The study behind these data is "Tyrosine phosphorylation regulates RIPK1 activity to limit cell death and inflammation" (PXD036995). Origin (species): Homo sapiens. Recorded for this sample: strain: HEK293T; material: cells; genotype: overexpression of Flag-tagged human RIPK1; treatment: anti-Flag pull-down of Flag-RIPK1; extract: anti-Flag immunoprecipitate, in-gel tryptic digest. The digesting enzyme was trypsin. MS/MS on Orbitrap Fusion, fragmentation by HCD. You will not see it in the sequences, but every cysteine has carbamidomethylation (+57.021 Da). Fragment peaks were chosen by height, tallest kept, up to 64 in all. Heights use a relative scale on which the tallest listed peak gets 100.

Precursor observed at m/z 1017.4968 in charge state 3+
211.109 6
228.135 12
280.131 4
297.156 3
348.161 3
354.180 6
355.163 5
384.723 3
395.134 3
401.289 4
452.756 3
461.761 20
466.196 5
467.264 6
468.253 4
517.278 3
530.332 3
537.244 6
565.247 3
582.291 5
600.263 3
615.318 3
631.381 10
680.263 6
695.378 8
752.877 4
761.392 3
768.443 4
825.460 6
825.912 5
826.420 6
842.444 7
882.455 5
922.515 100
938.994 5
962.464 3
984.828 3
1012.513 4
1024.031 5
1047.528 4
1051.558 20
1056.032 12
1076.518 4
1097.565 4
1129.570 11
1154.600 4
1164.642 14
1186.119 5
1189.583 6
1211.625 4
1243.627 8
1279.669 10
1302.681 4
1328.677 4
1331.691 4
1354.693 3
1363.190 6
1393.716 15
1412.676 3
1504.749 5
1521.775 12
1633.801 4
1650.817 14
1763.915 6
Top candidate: VQS[+79.9663]GLDLFSM[+15.9949]LLEQNDLEPGHTELLR (confidence 99%)
Modifications: phosphorylation on S3 and oxidation on M10 | Formula: C129H209N34O47PS | Precursor error: +7.1 ppm | Bonds covered: 21 of 25 | Organism: Homo sapiens | Order not shown by the fragments: V1-Q2, G4-L5, L24-R26
Peak annotations:
* 401.29 = y3
* 530.33 = y4
* 631.38 = y5
* 768.44 = y6
* 384.72 = y6(2+)
* 825.46 = y7
* 922.52 = y8
* 461.76 = y8(2+)
* 1051.56 = y9
* 1164.64 = y10
* 1279.67 = y11
* 1393.72 = y12
* 1521.78 = y13
* 761.39 = y13(2+)
* 1650.82 = y14
* 825.91 = y14(2+)
* 1763.92 = y15
* 882.46 = y15(2+)
* 938.99 = y16(2+)
* 1012.51 = y17(2+)
* 1056.03 = y18(2+)
* 1129.57 = y19(2+)
* 1186.12 = y20(2+)
* 1243.63 = y21(2+)
* 1328.68 = y23(2+)
* 228.14 = b2
* 395.13 = b3
* 680.26 = b6
* 452.76 = y8-H2O(2+)
* 517.28 = y9-H2O(2+)
* 1504.75 = y13-NH3
* 752.88 = y13-NH3(2+)
* 1633.80 = y14-NH3
* 1024.03 = y18-CH4SO(2+)
* 1097.57 = y19-CH4SO(2+)
* 1211.63 = y21-CH4SO(2+)
* 1363.19 = y24-H3PO4(2+)
* 211.11 = b2-NH3
* 297.16 = b3-H3PO4
* 354.18 = b4-H3PO4
* 467.26 = b5-H3PO4
* 582.29 = b6-H3PO4
* 695.38 = b7-H3PO4
* 842.44 = b8-H3PO4
* 1076.52 = b10-H3PO4
* 1302.68 = b12-H3PO4
* 984.83 = parent-H3PO4(3+)
* 348.16 = SM[+15.9949]L internal
* 826.42 = y14(2+) 13C